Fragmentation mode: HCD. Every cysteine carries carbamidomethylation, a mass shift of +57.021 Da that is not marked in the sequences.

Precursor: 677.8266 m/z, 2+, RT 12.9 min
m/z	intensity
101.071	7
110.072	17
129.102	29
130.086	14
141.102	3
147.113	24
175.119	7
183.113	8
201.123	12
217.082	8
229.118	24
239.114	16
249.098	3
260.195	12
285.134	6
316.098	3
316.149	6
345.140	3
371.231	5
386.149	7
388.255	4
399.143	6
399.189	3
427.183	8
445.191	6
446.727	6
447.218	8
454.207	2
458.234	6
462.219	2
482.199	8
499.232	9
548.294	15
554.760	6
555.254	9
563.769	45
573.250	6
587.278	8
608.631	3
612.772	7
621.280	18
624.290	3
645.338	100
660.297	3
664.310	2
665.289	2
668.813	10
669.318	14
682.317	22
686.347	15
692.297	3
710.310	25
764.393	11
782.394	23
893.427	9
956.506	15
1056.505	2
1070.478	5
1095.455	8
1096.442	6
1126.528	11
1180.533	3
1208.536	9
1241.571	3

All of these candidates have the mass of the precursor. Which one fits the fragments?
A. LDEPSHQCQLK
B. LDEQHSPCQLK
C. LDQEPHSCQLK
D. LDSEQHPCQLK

Answer: D
Matching the b and y ions to the spectrum gives 11 for A, 13 for B, 11 for C and 15 for D.

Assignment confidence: almost certain
Annotation: 101.07 [imm. Q], 110.07 [imm. H], 129.10 [y1-H2O], 130.09 [y1-NH3], 147.11 [y1], 201.12 [a2], 217.08 [int SE], 229.12 [b2], 260.20 [y2], 316.15 [b3], 345.14 [int SEQ], 371.23 [y3-NH3], 386.15 [int PCQ], 388.26 [y3], 427.18 [b4-H2O], 445.19 [b4], 447.22 [y7-NH3 2+], 482.20 [int SEQH], 499.23 [int PCQL], 554.76 [y9-H2O 2+], 555.25 [y9-NH3 2+], 563.77 [y9 2+], 573.25 [b5], 612.77 [y10-NH3 2+], 621.28 [y10 2+], 645.34 [y5], 668.81 [precursor-H2O 2+], 669.32 [precursor-NH3 2+], 682.32 [a6], 692.30 [b6-H2O], 710.31 [b6], 782.39 [y6], 893.43 [y7-NH3], 1095.46 [b9], 1126.53 [y9], 1180.53 [a10], 1208.54 [b10]